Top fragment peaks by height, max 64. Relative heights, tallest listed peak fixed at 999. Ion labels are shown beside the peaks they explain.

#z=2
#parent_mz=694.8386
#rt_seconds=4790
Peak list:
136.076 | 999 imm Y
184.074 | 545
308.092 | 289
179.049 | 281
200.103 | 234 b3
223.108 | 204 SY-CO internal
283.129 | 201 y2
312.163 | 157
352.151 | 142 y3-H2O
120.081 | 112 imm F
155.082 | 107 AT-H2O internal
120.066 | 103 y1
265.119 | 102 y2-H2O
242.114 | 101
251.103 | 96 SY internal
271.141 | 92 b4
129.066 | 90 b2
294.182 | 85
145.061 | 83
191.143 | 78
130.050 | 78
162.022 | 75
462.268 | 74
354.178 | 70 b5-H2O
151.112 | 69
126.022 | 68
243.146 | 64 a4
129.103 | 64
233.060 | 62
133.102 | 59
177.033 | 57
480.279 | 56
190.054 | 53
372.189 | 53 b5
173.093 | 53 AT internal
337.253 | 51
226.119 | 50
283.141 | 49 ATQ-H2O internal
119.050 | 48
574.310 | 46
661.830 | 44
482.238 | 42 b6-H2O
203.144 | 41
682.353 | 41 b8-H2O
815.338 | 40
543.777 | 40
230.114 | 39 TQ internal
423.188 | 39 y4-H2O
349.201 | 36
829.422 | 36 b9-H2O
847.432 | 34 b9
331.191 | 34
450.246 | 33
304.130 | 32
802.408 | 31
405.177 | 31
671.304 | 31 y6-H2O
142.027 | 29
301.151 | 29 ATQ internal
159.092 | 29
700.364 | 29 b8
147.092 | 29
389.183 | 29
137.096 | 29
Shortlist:
1) GAAATQSLFTASYT (99%)
Modified residues: none; Formula: C61H93N15O22; Calculated mass: 1387.6620 Da; Mass error: +0.5 ppm; Share of listed intensity explained: 50%; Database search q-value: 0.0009; Protein match: Fructose-bisphosphate aldolase B (Aldob, Q91Y97); Species: Mus musculus

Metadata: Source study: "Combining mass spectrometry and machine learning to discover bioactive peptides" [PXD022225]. Taxonomy: Mus musculus. Recorded for this sample: material: liver; strain: C57BL/KS; genotype: Lepr db/+; health: lean control; time: age 15 weeks. The peptides under study were measured in the absence of a protease digestion step. Fragmentation was carried out by HCD.